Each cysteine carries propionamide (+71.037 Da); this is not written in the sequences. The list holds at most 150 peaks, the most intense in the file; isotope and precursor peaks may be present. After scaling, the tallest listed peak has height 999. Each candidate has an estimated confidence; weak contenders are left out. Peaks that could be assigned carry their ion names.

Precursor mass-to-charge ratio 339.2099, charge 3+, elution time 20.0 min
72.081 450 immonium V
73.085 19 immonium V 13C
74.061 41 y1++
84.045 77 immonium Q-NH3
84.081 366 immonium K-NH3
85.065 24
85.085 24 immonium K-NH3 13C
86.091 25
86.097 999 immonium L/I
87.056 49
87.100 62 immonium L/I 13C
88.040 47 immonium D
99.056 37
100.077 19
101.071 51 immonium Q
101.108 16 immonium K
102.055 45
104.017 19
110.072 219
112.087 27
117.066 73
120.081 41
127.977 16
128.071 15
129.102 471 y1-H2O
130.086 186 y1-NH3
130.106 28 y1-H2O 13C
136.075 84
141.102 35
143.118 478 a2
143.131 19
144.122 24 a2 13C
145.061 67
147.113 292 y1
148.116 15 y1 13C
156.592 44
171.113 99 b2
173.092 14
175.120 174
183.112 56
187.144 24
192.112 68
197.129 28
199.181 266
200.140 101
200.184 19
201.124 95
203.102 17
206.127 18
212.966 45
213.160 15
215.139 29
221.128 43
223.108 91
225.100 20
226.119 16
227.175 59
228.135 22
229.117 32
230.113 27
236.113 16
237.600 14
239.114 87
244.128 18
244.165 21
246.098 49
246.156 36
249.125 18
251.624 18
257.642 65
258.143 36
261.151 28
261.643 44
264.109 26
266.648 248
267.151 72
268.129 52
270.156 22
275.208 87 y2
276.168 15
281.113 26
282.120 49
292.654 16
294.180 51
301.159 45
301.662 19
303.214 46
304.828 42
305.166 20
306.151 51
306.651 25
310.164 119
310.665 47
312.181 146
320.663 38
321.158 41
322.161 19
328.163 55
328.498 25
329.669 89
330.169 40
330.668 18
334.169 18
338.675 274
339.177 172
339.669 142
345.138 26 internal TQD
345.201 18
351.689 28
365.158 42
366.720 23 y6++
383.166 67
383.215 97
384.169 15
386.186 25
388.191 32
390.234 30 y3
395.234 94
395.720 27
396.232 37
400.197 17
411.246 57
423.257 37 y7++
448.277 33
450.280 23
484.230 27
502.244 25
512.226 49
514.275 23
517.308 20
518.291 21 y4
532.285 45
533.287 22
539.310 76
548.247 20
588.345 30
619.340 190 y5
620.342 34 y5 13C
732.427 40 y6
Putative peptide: AVLLTQDKK
Conf.: 99%
Calculated monoisotopic mass: 1014.6073 Da; Precursor error: +0.5 ppm; From protein: tRNA (guanine(6)-N(2))-methyltransferase THUMP3 (THUMPD3, Q2T9W2); Position in protein: 442-450; Protein's organism: Bos taurus; Precursor neutral mass: 1014.608 Da; Residues whose order the peaks leave open: A1-V2

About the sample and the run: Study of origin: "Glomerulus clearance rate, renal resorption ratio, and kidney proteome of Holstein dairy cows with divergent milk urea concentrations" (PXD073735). The biological source of the sample is Bos taurus. Conditions of this sample: strain: German Holstein; material: kidney cortex and medulla; medium: total mixed ration, 15% crude protein. The digesting enzyme was trypsin. Acquired on Q Exactive HF.